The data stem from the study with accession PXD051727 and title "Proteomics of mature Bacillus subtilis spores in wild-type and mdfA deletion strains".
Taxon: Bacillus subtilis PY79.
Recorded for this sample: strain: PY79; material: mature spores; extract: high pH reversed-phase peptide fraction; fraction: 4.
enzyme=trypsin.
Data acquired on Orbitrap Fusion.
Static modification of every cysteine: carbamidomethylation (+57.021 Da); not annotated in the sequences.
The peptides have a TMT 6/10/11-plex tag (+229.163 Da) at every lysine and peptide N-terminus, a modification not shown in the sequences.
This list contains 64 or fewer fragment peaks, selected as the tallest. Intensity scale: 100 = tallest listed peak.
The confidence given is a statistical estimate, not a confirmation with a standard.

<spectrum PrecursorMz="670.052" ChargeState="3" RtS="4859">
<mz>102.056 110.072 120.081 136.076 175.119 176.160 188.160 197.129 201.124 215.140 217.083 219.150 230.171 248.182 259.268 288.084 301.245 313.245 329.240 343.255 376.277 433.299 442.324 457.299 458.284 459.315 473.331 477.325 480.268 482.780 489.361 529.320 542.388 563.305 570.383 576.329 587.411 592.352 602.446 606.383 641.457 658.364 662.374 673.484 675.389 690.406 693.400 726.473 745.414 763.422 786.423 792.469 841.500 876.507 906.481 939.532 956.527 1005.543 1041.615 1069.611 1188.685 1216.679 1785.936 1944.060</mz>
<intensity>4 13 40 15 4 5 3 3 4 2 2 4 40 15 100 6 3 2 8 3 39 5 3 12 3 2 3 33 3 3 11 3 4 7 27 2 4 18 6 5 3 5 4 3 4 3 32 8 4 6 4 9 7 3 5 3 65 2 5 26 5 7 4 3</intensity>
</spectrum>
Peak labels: 120.081: immonium F, 201.124: int(VT), 217.083: int(TN(deam)), 230.171: tag ion, 288.084: int(GDD), 301.245: a(1)+, 329.240: b(1)+, 376.277: y(1)+, 457.299: b(2)+, 459.315: y(2)-H2O+, 477.325: y(2)+, 542.388: a(3)+, 570.383: b(3)+, 592.352: y(3)+, 675.389: y(4)-H2O+, 693.400: y(4)+, 726.473: b(5)+, 792.469: y(5)+, 841.500: b(6)+, 939.532: y(6)+, 956.527: b(7)+, 1041.615: a(8)+, 1069.611: b(8)+, 1188.685: a(9)+, 1216.679: b(9)+
Interpretation: VQLVGDDLFVTN(deam)TK
Est. probability: 0.99
Not ruled out: none found
Modifications: deamidation on N12
Formula: C85[13C]8H152N18[15N]2O28
Calculated mass: 2007.1294 Da
Cleavages seen: 12 of 13
Source protein: Enolase (eno, P37869)
Residues: 309-322
Species: Bacillus subtilis